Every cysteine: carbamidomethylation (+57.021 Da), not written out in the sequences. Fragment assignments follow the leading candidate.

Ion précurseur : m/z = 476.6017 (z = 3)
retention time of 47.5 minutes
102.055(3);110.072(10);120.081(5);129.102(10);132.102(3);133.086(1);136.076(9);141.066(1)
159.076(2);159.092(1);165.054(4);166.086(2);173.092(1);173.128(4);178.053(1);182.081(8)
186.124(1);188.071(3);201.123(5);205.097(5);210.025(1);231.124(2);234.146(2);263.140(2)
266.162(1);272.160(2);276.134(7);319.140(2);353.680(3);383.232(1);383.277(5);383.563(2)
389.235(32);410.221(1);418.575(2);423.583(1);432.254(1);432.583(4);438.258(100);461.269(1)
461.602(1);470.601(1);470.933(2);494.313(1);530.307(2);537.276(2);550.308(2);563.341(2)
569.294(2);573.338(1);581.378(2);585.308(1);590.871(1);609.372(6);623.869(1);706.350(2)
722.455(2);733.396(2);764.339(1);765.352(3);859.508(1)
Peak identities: 110.072 immonium H, 136.076 immonium Y, 182.081 y1, 609.372 b5, 383.277 b3, 353.680 y6²⁺, 102.055 immonium E, 706.350 y6, 722.455 b6, 470.933 precursor-NH3³⁺, 569.294 y5, 581.378 a5, 623.869 b11²⁺, 410.221 y7²⁺, 494.313 b8²⁺, 859.508 b7, 470.601 precursor-H2O³⁺, 573.338 b10²⁺
Matches:
1. RLLPELHKTGTY	90%
Mods: none | Chemical formula: C65H106N18O18 | Mass error: -7.0 ppm | Matched intensity: 21% | Cleavages seen: 7 of 11 | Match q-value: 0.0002 | From protein: Long-chain fatty acid transport protein 4 (SLC27A4, Q6P1M0)

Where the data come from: The sample comes from Homo sapiens. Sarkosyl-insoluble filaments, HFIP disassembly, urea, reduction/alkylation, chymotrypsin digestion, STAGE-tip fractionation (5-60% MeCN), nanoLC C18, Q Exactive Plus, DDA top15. Conditions of this sample: material: prefrontal cortex, sarkosyl-insoluble filament extract; clinical group: FTLD-TDP type C; extract: sarkosyl-insoluble, chymotrypsin digest; fraction: 1. The proteins had been digested by chymotrypsin. Which instrument and fragmentation? Q Exactive Plus and HCD.